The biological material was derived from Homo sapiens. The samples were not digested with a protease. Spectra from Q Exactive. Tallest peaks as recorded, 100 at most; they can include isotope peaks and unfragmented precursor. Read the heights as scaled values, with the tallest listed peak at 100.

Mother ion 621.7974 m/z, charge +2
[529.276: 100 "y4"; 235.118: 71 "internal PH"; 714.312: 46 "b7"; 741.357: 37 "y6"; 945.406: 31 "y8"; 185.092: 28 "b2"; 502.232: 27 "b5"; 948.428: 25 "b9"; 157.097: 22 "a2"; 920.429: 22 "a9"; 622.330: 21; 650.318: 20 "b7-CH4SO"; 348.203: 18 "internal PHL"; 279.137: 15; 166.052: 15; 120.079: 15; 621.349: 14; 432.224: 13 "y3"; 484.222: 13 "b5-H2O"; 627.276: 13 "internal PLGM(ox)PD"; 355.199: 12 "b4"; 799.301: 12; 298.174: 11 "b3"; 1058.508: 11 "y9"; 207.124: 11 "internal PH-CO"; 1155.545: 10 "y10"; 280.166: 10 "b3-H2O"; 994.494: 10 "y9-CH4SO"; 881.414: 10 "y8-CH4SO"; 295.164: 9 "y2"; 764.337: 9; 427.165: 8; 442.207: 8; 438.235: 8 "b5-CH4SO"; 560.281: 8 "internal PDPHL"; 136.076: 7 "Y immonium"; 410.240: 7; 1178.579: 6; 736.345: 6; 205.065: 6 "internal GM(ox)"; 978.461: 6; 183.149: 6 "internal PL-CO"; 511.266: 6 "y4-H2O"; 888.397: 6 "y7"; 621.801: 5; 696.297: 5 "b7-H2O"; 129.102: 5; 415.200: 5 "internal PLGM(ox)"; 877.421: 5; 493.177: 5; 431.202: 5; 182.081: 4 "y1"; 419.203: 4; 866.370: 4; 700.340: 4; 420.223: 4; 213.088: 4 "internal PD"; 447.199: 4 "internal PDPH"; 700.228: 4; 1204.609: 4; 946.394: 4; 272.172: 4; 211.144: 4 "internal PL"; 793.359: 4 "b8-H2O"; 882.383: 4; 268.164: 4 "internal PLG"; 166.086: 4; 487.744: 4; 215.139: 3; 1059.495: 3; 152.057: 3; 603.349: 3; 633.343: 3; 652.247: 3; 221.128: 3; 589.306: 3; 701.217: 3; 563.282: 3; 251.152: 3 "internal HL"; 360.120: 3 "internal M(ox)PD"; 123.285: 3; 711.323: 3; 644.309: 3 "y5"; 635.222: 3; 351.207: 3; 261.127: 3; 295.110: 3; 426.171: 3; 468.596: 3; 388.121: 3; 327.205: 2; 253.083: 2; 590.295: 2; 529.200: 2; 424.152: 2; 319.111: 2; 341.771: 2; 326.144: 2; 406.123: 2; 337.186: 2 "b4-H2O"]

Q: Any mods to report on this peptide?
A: Yes, this peptide has oxidation on M5.

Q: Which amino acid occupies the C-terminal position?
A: Tyrosine (Y).

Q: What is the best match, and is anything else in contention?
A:
1. SPLGM(ox)PDPHLY - 99%